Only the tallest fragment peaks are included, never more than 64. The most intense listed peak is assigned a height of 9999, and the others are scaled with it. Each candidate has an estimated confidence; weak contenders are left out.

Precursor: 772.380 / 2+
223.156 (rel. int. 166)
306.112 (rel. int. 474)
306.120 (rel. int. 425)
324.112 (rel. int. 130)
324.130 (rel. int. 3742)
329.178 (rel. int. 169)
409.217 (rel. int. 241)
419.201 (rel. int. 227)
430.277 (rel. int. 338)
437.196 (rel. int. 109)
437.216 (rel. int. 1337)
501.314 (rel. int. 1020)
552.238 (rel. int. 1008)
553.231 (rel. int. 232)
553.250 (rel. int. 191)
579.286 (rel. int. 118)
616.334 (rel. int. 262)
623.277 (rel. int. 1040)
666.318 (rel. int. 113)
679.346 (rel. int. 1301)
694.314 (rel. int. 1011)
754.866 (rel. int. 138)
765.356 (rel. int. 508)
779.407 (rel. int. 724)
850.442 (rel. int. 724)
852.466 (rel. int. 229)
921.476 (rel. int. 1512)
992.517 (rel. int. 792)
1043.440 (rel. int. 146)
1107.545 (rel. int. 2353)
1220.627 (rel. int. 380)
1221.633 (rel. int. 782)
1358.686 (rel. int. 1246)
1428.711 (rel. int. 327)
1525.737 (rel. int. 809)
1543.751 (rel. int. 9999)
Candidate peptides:
- DAHIDAAAYDAALAR (almost certain)
PTMs: none; Intensity explained: 86%; Bonds covered: 11 of 14; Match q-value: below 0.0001; Species: Caulobacter vibrioides; Residues whose order the peaks leave open: A12-R15
Fragment annotation:
223.156 (rel. int. 166) [unassigned]
306.112 (rel. int. 474) [unassigned]
306.120 (rel. int. 425) [b3-H2O]
324.112 (rel. int. 130) [unassigned]
324.130 (rel. int. 3742) [b3]
329.178 (rel. int. 169) [unassigned]
409.217 (rel. int. 241) [a4]
419.201 (rel. int. 227) [b4-H2O]
430.277 (rel. int. 338) [y4]
437.196 (rel. int. 109) [unassigned]
437.216 (rel. int. 1337) [b4]
501.314 (rel. int. 1020) [y5]
552.238 (rel. int. 1008) [b5]
553.231 (rel. int. 232) [unassigned]
553.250 (rel. int. 191) [unassigned]
579.286 (rel. int. 118) [unassigned]
616.334 (rel. int. 262) [y6]
623.277 (rel. int. 1040) [b6]
666.318 (rel. int. 113) [a7]
679.346 (rel. int. 1301) [y13²⁺]
694.314 (rel. int. 1011) [b7]
754.866 (rel. int. 138) [unassigned]
765.356 (rel. int. 508) [b8]
779.407 (rel. int. 724) [y7]
850.442 (rel. int. 724) [y8]
852.466 (rel. int. 229) [unassigned]
921.476 (rel. int. 1512) [y9]
992.517 (rel. int. 792) [y10]
1043.440 (rel. int. 146) [b10]
1107.545 (rel. int. 2353) [y11]
1220.627 (rel. int. 380) [y12]
1221.633 (rel. int. 782) [unassigned]
1358.686 (rel. int. 1246) [unassigned]
1428.711 (rel. int. 327) [y14]
1525.737 (rel. int. 809) [unassigned]
1543.751 (rel. int. 9999) [p]

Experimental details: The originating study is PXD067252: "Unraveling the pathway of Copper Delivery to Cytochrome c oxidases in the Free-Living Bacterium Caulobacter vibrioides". Organism of origin: Caulobacter vibrioides NA1000. The sample: strain: NA1000; material: whole cells. The peptides come from proteins digested with trypsin. Measured on timsTOF Pro.